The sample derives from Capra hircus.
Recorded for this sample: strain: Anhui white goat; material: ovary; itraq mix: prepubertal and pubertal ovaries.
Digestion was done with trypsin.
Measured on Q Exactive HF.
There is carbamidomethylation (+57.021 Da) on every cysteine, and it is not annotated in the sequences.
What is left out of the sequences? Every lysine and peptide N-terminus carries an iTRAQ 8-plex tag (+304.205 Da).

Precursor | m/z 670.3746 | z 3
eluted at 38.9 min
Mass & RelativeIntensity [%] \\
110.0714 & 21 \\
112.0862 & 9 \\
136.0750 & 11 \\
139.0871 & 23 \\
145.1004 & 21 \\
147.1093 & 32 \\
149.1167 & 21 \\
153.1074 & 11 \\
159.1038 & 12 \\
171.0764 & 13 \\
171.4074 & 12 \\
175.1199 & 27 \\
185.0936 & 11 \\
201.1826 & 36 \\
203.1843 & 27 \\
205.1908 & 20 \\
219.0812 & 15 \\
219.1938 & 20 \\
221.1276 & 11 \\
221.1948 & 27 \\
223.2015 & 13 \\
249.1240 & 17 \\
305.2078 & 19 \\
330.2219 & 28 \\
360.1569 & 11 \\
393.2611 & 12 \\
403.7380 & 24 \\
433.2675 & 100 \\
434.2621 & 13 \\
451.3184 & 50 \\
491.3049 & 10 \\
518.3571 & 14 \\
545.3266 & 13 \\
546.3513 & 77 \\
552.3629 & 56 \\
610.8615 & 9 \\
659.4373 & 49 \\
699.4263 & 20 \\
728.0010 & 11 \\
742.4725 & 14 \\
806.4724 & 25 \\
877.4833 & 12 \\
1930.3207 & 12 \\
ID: QILM(+15.99)ASGSTTFTK, 99%
Modifications: oxidation on M4; Calculated mass: 2008.1124 Da; Bond coverage: 7 of 12; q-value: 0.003
Peak labels:
451.3184	y1
552.3629	y2
699.4263	y3
433.2675	b1
546.3513	b2
659.4373	b3
806.4724	b4
742.4725	b4-CH4SO
518.3571	a2